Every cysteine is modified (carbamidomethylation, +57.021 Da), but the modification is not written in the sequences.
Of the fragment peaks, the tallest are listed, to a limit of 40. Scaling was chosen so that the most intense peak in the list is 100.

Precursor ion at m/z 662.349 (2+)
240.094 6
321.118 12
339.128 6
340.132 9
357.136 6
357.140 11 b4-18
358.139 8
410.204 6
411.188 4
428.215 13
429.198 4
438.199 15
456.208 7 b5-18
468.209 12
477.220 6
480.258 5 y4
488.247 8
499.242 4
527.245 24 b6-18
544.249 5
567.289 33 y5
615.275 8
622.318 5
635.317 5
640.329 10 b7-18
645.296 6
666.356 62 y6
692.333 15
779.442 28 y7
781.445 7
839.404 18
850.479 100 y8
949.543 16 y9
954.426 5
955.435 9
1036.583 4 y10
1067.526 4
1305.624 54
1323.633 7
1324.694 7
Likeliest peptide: EGTSVAIVSFGTR (near certain)
Modifications: none
Molecular formula: C57H94N16O20
Share of listed intensity explained: 53%
Bond coverage: 7 of 12
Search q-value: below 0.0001
Organism: Caulobacter vibrioides
Observed mass: 1322.683 Da
Stretches of unproven order: E1-T3, F10-R13
Probably co-isolated: QQIDFGFSEPR, charge 2, m/z 662.32; its peaks: y4 488.247, y5 635.317, y6 692.333, y7 839.404, y8 954.426

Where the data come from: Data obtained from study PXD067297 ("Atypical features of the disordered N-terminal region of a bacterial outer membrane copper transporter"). Sample origin: Caulobacter vibrioides NA1000. enzyme=trypsin. Instrument | timsTOF Pro.